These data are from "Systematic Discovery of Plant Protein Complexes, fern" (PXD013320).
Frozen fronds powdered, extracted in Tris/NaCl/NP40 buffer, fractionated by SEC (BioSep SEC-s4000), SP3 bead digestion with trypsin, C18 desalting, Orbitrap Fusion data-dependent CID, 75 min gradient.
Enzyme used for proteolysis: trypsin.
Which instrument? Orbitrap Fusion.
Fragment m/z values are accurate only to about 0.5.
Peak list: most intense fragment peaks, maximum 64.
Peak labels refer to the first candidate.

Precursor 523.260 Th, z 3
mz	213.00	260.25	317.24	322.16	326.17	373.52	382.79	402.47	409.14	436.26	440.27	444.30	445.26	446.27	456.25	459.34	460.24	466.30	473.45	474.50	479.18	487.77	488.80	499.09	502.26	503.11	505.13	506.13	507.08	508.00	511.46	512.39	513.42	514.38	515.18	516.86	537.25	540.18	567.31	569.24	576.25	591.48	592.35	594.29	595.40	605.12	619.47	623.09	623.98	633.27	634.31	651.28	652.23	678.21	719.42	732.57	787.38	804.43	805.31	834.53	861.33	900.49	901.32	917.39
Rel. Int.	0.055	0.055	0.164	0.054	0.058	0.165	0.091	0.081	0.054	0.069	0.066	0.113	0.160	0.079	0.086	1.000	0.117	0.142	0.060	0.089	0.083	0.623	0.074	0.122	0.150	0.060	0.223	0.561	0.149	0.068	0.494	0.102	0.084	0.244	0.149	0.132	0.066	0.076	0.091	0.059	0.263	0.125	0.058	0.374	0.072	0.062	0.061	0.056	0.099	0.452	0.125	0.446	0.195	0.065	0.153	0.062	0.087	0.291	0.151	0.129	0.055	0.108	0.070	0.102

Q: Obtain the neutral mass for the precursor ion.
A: The neutral mass is 1566.758 Da, from (m/z − 1.00728) × 3.

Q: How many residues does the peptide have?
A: It has 14 residues.

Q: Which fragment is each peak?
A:
- 322.16: y2
- 326.17: y6²⁺
- 382.79: y7²⁺
- 436.26: y3
- 440.27: y8²⁺
- 459.34: b8²⁺
- 487.77: b9²⁺
- 505.13: b4
- 537.25: y4
- 576.25: b5
- 594.29: y5
- 595.40: y5 iso1
- 623.98: b12²⁺
- 633.27: y6-H2O
- 651.28: y6
- 652.23: y6 iso1
- 804.43: b7
- 805.31: b7 iso1
- 917.39: b8

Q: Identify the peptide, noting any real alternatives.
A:
1. GHFYALDLGGTNFR, probability 0.99

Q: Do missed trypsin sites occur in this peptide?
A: Missed sites: 0.

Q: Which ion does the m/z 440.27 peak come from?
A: m/z: 440.27 | Ion: y8²⁺ | Description: the last 8 residues (DLGGTNFR), charge 2+